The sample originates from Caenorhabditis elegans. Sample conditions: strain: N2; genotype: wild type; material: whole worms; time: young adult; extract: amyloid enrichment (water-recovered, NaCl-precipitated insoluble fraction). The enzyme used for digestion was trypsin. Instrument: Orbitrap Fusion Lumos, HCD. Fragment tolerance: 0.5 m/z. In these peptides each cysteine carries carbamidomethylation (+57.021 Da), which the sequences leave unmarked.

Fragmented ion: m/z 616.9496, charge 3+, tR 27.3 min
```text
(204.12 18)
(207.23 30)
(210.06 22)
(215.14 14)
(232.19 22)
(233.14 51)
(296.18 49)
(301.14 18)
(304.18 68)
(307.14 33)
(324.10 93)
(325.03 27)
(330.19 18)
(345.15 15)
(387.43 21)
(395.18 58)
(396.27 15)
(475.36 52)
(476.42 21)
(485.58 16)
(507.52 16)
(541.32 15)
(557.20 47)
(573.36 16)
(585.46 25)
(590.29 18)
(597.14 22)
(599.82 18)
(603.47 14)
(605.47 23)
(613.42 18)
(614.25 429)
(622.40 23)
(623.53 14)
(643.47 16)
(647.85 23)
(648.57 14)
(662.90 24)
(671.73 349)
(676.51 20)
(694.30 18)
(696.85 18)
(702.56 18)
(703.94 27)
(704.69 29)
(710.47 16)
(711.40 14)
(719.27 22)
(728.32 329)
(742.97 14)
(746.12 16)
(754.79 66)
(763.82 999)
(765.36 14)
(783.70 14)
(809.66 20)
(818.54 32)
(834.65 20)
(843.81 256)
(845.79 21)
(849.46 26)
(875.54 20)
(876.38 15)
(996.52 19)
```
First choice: YCALDGGVFFEDGSRR, 70% or YCAIDGGVFFEDGSRR, 30%
I/L variants: identical fragment masses.
Neutral mass: 1847.827 Da
Fragment assignments (best match):
a2+: 296.18
b2+: 324.10
b3+: 395.18
b3+ isotope: 396.27
y4+: 475.36
y4+ isotope: 476.42
y10++: 585.46
y11++: 614.25
y12++: 671.73
y13++: 728.32
y14++: 763.82
y15++: 843.81
y7-NH3+: 849.46